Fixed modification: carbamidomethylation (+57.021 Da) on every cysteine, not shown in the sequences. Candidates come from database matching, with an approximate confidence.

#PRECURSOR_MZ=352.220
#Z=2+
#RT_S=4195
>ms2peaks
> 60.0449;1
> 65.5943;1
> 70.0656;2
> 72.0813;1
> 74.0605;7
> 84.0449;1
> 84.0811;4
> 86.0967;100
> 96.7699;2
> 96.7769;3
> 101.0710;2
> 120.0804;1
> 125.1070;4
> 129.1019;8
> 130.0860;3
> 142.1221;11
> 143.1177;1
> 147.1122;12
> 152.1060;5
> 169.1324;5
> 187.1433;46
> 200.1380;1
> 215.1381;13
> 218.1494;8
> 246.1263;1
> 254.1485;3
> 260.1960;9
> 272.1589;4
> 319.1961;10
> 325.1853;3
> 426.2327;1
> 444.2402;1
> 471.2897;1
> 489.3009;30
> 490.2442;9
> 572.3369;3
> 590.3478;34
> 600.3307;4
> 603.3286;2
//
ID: LTGLTAK
Posterior probability: 0.98
Lower-ranked matches: -
Calculated monoisotopic mass: 702.4276 Da; Precursor neutral mass: 702.425 Da; Residues the ladder does not order: none
Assigned peaks:
y1	147.1122
y2	218.1494
y3	319.1961
y5	489.3009
y6	590.3478
b2	215.1381
b3	272.1589
y1-18	129.1019
y1-17	130.0860
y2-18	200.1380
y5-18	471.2897
y6-18	572.3369
b3-18	254.1485
a2	187.1433
immonium T	74.0605
immonium K-17	84.0811
immonium L/I	86.0967

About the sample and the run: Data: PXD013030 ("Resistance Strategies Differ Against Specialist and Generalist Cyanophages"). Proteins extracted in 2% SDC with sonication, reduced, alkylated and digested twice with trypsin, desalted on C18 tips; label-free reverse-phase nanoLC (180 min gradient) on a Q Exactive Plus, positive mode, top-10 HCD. Conditions of this sample: organism: Synechococcus; treatment: cyanophage infection. The digesting enzyme was trypsin. For these spectra the fragmentation method was HCD.